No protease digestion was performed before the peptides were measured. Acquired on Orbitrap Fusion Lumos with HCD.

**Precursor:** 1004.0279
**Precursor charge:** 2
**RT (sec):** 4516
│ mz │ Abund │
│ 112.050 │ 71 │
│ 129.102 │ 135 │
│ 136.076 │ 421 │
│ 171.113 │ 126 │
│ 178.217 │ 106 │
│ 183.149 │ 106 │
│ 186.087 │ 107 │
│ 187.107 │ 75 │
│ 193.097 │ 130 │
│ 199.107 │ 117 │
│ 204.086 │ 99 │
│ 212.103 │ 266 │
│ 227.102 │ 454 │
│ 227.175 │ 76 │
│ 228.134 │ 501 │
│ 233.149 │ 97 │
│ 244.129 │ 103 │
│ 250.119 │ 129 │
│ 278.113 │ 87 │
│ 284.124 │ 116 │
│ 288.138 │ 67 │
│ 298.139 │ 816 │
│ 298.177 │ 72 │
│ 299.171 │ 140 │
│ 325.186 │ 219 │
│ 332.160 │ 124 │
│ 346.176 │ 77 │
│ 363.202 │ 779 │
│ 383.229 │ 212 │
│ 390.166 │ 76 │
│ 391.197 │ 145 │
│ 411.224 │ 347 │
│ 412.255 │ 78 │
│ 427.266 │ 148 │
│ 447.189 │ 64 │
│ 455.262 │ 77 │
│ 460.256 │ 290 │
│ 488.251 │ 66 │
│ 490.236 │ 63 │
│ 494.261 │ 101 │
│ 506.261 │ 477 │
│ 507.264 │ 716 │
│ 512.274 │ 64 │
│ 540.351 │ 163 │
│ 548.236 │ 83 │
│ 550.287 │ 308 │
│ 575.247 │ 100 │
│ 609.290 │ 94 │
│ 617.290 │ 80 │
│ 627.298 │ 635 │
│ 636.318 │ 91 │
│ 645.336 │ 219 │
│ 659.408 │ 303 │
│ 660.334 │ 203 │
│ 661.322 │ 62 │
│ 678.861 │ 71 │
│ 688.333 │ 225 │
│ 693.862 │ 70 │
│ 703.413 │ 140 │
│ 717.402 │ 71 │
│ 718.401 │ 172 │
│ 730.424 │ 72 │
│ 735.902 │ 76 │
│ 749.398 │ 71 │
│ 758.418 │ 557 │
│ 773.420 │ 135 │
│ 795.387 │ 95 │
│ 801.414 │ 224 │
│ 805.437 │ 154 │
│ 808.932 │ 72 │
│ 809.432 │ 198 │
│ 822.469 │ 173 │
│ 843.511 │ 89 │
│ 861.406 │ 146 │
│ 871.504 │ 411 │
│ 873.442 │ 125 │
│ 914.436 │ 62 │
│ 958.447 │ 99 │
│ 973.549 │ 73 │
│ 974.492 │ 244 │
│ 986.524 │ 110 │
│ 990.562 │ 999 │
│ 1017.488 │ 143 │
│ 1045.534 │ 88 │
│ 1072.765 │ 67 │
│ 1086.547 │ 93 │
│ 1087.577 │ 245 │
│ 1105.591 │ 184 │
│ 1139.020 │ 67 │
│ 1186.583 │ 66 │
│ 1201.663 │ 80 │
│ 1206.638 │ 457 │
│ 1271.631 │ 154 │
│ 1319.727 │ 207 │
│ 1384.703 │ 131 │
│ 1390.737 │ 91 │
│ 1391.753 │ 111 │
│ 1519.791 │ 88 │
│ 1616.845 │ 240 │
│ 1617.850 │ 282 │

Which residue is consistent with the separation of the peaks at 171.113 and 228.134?
That is a gap of 57.021, so it matches glycine (G) (residue mass 57.021).

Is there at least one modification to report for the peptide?
None to report.

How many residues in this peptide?
Residues: 19.

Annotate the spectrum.
136.076 → immonium Y
171.113 → b2+
228.134 → b3+
233.149 → y2+
278.113 → internal-GGY
284.124 → internal-DPA
298.139 → internal-PEA
299.171 → internal-GQI
332.160 → internal-PAY
363.202 → a4+
390.166 → internal-YPE
391.197 → b4+
411.224 → internal-PEAI
412.255 → internal-GQIL
427.266 → internal-KGQI
447.189 → internal-GYPE
460.256 → a5+
488.251 → b5+
512.274 → internal-PEAIT
617.290 → b6+
627.298 → internal-PEAITD
645.336 → internal-PAYKGQ
659.408 → y6+
660.334 → a7+
688.333 → b7+
773.420 → a8+
801.414 → b8+
805.437 → y7-NH3+
808.932 → y15++
822.469 → y7+
973.549 → y9-NH3+
990.562 → y9+
1017.488 → b10+
1087.577 → y10-H2O+
1105.591 → y10+
1206.638 → y11+
1319.727 → y12+
1390.737 → y13+
1519.791 → y14+
1616.845 → y15+
1617.850 → y15+ M+1

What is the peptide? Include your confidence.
{"LGGYPEAITDPAYKGQILT": "99%"}

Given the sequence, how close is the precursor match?
The expected m/z is 1004.0253, making the error +2.6 ppm.

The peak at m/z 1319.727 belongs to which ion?
Assignment for m/z 1319.727: y12+, i.e. the last 12 residues (ITDPAYKGQILT), charge 1+.

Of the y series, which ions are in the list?
y2, y6, y7, y9, y10, y11, y12, y13, y14 and y15.

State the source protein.
Carbamoyl-phosphate synthase [ammonia], mitochondrial (CPS1, P31327), residues 77 to 95.